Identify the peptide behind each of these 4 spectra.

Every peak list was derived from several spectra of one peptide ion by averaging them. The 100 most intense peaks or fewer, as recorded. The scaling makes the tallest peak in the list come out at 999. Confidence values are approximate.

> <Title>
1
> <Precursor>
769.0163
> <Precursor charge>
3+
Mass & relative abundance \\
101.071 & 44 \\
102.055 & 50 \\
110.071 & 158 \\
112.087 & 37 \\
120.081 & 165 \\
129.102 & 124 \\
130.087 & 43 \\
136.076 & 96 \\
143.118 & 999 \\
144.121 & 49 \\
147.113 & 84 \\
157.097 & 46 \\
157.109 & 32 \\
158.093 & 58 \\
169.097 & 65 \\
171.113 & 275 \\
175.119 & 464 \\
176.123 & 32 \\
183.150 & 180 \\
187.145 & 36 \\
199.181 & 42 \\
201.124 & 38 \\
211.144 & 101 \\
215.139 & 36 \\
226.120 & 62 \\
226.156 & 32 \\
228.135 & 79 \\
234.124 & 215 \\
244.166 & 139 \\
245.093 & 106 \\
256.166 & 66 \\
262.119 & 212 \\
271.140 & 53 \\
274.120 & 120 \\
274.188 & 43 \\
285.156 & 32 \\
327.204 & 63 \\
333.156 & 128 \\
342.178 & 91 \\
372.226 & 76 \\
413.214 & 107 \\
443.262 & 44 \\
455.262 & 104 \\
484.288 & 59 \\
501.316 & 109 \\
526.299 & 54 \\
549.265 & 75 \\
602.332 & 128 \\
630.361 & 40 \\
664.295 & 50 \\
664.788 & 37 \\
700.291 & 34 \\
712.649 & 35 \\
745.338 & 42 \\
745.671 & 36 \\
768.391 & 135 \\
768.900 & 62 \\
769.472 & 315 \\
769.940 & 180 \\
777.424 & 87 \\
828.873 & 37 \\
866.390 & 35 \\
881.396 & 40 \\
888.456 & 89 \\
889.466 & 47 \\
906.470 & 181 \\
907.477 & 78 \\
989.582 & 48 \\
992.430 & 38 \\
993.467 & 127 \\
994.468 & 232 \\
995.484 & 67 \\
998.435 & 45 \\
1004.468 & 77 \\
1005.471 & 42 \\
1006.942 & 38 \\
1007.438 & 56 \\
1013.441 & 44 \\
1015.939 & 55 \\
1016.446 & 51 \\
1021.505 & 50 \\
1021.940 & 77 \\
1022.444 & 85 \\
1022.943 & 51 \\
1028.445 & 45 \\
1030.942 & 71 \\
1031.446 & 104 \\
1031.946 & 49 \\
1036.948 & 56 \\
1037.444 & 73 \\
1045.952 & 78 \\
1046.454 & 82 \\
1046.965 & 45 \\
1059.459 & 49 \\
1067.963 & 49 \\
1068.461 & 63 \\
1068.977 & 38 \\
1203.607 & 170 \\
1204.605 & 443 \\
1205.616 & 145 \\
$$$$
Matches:
- AVGSETSSLQASQDEFENLVR plus a potassium ion in place of a proton (+37.956 Da), site not determined: near certain, 99%
Peak labels:
101.071 Q immonium
102.055 E immonium
112.087 R-NH3 immonium
120.081 F immonium
143.118 a2
144.121 a2 iso1
157.109 y1-H2O
158.093 y1-NH3
171.113 b2
175.119 y1
176.123 y1 iso1
228.135 b3
274.188 y2
327.204 int NLV
484.288 y4-NH3
501.316 y4
630.361 y5
745.338 y20³⁺
745.671 y20³⁺ iso1
777.424 y6
888.456 y7-H2O
889.466 y7-H2O iso1
906.470 y7
907.477 y7 iso1
1004.468 y8-NH3
1005.471 y8-NH3 iso1
1021.505 y8
1030.942 y18-NH3²⁺
1031.446 y18-NH3²⁺ iso1
1031.946 y18-NH3²⁺ iso2
1059.459 y19-NH3²⁺
1067.963 y19²⁺
1068.461 y19²⁺ iso1
1068.977 y19²⁺ iso2

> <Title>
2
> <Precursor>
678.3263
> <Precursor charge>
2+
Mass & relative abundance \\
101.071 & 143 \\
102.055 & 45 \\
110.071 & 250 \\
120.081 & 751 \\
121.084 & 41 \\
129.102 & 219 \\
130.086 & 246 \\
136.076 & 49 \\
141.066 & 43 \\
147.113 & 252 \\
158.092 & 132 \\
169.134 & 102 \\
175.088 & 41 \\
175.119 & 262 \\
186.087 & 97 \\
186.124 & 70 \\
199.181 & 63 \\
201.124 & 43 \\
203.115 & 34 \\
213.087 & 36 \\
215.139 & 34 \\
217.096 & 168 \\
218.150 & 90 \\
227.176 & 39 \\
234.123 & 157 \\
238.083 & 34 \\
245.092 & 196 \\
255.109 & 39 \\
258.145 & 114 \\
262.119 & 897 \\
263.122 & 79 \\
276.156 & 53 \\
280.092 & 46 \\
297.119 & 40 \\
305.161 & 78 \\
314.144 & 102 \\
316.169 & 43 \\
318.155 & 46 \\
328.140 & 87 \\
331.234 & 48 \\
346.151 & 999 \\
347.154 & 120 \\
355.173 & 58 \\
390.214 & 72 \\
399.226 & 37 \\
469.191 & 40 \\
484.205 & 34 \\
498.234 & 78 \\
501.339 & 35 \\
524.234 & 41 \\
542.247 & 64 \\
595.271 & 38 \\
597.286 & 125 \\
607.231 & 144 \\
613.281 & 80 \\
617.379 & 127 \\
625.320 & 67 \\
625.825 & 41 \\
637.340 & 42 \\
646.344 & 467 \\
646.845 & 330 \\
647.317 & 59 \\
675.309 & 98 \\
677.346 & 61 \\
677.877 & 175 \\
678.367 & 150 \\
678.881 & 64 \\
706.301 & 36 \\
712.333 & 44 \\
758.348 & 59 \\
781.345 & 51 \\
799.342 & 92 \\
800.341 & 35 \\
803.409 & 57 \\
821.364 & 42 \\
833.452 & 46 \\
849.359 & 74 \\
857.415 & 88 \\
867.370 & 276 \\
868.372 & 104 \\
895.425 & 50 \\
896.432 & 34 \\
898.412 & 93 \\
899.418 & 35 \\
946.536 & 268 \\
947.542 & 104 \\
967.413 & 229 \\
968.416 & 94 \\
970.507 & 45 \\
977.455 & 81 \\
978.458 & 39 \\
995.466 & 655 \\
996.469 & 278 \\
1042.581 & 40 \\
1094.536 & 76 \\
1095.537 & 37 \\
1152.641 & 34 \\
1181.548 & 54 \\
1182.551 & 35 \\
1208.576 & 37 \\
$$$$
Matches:
- FNVPVSDADIEK plus a sodium ion in place of a proton (+21.982 Da), site not determined: near certain, 99%
Peak labels:
102.055 E immonium
120.081 F immonium
121.084 F immonium iso1
129.102 y1-H2O
130.086 y1-NH3
147.113 y1
234.123 a2
245.092 b2-NH3
258.145 y2-H2O
262.119 b2
263.122 b2 iso1
276.156 y2
498.234 y9²⁺
597.286 y5
607.231 int PVSDAD[Cation:Na]
799.342 y7
800.341 y7 iso1
898.412 y8
899.418 y8 iso1
967.413 b9
968.416 b9 iso1
977.455 y9-H2O
978.458 y9-H2O iso1
995.466 y9
996.469 y9 iso1
1094.536 y10
1095.537 y10 iso1
1208.576 y11

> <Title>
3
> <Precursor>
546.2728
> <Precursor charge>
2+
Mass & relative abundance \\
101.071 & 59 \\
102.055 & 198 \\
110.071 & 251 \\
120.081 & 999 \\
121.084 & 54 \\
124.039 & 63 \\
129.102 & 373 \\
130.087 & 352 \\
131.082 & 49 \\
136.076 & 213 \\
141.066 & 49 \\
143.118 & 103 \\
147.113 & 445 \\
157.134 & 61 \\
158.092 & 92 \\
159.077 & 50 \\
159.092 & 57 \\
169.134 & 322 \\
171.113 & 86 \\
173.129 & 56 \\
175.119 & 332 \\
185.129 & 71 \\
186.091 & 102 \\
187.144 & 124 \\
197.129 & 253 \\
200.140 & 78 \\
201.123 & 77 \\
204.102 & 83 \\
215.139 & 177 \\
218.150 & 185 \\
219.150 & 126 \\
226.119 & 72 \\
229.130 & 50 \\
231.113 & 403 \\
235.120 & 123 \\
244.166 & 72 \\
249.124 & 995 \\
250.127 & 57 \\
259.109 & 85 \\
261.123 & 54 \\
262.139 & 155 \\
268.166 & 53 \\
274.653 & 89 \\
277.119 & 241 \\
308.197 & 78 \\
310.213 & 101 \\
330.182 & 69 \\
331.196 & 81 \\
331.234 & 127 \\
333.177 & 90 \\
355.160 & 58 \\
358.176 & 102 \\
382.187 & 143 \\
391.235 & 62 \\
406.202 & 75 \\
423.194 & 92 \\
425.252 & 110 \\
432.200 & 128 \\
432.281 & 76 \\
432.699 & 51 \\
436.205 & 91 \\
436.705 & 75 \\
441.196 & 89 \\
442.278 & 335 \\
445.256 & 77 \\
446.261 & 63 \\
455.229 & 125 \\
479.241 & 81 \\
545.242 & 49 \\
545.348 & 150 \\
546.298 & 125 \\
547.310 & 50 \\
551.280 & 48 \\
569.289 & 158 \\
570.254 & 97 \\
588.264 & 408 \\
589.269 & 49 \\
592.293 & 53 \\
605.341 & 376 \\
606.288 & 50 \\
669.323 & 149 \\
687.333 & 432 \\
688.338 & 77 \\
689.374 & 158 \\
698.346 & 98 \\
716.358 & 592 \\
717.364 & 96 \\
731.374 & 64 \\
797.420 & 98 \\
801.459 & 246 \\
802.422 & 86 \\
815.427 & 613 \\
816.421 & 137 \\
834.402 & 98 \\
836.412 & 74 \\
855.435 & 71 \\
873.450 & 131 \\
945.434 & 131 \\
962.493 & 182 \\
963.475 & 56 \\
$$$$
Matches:
- EFVFTIADK with a sodium ion in place of a proton (+21.982 Da) (unlocalised): very likely, 95%
- EFVFTIDAK and a sodium ion in place of a proton (+21.982 Da), position not fixed by the fragments: long shot, 5%
The peaks leave doubt about the order of one residue pair.
Peak labels for the leading candidate:
102.055 a1
120.081 F immonium
121.084 F immonium iso1
129.102 y1-H2O
130.087 y1-NH3
147.113 y1
249.124 a2
250.127 a2 iso1
259.109 b2-H2O
277.119 b2
355.160 y3
358.176 b3-H2O
551.280 y5-H2O
569.289 y5
606.288 b5-H2O
698.346 y6-H2O
716.358 y6
717.364 y6 iso1
797.420 y7-H2O
815.427 y7
816.421 y7 iso1
945.434 b8
962.493 y8

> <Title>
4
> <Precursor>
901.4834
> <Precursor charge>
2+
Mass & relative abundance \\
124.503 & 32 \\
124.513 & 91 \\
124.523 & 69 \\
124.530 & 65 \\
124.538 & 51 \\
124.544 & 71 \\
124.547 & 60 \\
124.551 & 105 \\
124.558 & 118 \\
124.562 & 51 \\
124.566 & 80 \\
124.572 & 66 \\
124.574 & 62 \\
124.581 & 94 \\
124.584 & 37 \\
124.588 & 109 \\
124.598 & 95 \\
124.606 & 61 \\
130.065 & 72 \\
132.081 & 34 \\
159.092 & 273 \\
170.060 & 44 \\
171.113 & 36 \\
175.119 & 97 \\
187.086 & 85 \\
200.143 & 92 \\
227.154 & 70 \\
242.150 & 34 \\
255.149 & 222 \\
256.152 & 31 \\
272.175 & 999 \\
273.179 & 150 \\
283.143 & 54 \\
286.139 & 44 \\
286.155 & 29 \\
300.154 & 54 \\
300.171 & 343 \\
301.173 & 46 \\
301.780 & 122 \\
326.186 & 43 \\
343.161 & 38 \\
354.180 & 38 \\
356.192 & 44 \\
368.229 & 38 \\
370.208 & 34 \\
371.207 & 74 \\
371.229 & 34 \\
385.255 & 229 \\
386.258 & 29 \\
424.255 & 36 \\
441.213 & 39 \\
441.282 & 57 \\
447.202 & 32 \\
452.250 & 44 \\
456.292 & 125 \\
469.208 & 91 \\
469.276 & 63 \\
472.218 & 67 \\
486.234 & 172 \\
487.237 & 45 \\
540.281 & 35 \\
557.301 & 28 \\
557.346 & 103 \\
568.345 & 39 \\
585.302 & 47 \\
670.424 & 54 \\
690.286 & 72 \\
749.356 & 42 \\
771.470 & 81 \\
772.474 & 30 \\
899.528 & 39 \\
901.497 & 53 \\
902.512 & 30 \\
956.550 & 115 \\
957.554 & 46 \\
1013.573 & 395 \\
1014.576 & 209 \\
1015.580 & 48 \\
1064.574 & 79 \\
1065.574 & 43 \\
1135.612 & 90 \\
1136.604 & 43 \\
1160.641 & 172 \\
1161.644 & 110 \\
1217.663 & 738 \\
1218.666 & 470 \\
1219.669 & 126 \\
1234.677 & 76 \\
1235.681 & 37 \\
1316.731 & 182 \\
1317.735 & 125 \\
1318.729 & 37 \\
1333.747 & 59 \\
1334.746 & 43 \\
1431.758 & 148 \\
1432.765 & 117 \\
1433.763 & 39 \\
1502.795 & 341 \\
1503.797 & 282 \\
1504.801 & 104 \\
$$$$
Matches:
- WIADVGFGGQTLTAPIR: near certain, 98%
Mods: none
Residues whose order the peaks leave open: W1-I2, L12-T13, P15-I16
Peak labels:
159.092 W immonium
175.119 y1
272.175 a2
273.179 a2 iso1
286.139 int ADV
300.154 int IAD
300.171 b2
301.173 b2 iso1
343.161 int ADVG
368.229 y3-NH3
371.207 b3
385.255 y3
386.258 y3 iso1
456.292 y4
486.234 b4
487.237 b4 iso1
557.301 a5
585.302 b5
670.424 y6
771.470 y7
772.474 y7 iso1
899.528 y8
956.550 y9
957.554 y9 iso1
1013.573 y10
1014.576 y10 iso1
1015.580 y10 iso2
1160.641 y11
1161.644 y11 iso1
1217.663 y12
1218.666 y12 iso1
1219.669 y12 iso2
1316.731 y13
1317.735 y13 iso1
1318.729 y13 iso2
1431.758 y14
1432.765 y14 iso1
1433.763 y14 iso2
1502.795 y15
1503.797 y15 iso1
1504.801 y15 iso2

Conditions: This sample is of Escherichia coli origin. Precursors were fragmented using HCD.